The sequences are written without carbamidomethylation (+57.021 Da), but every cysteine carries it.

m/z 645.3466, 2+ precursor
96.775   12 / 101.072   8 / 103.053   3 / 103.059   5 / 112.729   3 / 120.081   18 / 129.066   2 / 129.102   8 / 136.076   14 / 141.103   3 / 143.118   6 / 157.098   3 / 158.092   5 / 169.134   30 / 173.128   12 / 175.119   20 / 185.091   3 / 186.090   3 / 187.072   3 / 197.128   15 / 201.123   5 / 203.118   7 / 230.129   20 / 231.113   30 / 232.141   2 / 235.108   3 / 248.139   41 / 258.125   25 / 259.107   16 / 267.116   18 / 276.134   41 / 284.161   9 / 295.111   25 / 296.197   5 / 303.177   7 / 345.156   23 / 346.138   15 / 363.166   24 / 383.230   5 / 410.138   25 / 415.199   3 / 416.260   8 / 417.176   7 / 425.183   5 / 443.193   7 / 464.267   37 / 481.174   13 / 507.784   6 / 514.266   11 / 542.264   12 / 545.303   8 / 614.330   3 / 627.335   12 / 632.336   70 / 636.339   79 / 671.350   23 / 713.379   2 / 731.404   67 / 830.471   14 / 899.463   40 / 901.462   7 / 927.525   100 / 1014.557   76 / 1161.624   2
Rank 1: QFSPVVSELQR
Certainty: secure, 99%
Modifications: none
Chemical formula: C57H92N16O18
Theoretical neutral mass: 1288.6776 Da
Share of listed intensity explained: 71%
Precursor neutral mass: 1288.679 Da
Order taken from the database: none
Peak assignments: 175.12 y1; 303.18 y2; 416.26 y3; 545.30 y4; 632.34 y5; 731.40 y6; 830.47 y7; 927.53 y8; 464.27 y8^2+; 1014.56 y9; 507.78 y9^2+; 1161.62 y10; 276.13 b2; 363.17 b3; 158.09 y1-NH3; 614.33 y5-H2O; 258.13 b2-H2O; 259.11 b2-NH3; 345.16 b3-H2O; 346.14 b3-NH3; 443.19 b4-NH3; 542.26 b5-NH3; 101.07 a1; 248.14 a2; 636.34 p-H2O^2+; 157.10 SP-CO internal; 169.13 PV-CO internal; 185.09 SP internal; 197.13 PV internal; 235.11 FS internal; 284.16 SPV internal; 296.20 PVV internal; 383.23 SPVV internal; 120.08 imm(F)

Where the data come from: Cleaved with trypsin. The peptide ions were fragmented by HCD; the mass spectrometer was Q Exactive.